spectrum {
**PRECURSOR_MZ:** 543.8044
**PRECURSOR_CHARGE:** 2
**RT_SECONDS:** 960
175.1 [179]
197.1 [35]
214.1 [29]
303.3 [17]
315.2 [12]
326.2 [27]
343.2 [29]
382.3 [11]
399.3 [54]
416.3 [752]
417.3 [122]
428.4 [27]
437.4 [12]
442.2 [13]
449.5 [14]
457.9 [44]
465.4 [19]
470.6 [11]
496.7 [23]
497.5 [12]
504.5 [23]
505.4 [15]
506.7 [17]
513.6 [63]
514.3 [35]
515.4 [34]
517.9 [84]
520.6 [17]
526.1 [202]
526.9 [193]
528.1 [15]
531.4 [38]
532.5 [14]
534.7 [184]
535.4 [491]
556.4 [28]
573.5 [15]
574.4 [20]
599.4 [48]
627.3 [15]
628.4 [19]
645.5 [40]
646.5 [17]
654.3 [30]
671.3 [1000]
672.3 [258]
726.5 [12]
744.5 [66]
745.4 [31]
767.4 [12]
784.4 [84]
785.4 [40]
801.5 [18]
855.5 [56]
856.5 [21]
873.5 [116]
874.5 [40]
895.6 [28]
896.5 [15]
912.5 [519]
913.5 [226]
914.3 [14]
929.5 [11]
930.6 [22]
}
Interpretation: GREVNDLKR
Match probability: 99%
Formula: C44H79N17O15
Bond coverage: 7 of 8
From protein: DNA topoisomerase 2-beta (TOP2B, Q02880)
Position in protein: 1170-1178
Species: Homo sapiens
Precursor neutral mass: 1085.594 Da
Order not fixed by the main ion series: G1-R2
Annotated peaks: [(175.1, "y1"), (197.1, "b2-NH3"), (214.1, "b2"), (303.3, "y2"), (326.2, "b3-NH3"), (343.2, "b3"), (399.3, "y3-NH3"), (416.3, "y3"), (417.3, "y3+i"), (514.3, "y4-NH3"), (531.4, "y4"), (532.5, "y4+i"), (534.7, "precursor-H2O²⁺"), (556.4, "b5"), (645.5, "y5"), (646.5, "y5+i"), (654.3, "b6-NH3"), (671.3, "b6"), (672.3, "b6+i"), (744.5, "y6"), (745.4, "y6+i"), (784.4, "b7"), (785.4, "b7+i"), (855.5, "y7-H2O"), (873.5, "y7"), (874.5, "y7+i"), (895.6, "b8-NH3"), (896.5, "b8-NH3+i"), (912.5, "b8"), (913.5, "b8+i")]

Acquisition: organism=Homo sapiens. Digestion enzyme: trypsin. Fragmentation: CID. Fragments were measured at unit resolution, so match them within 0.5 m/z.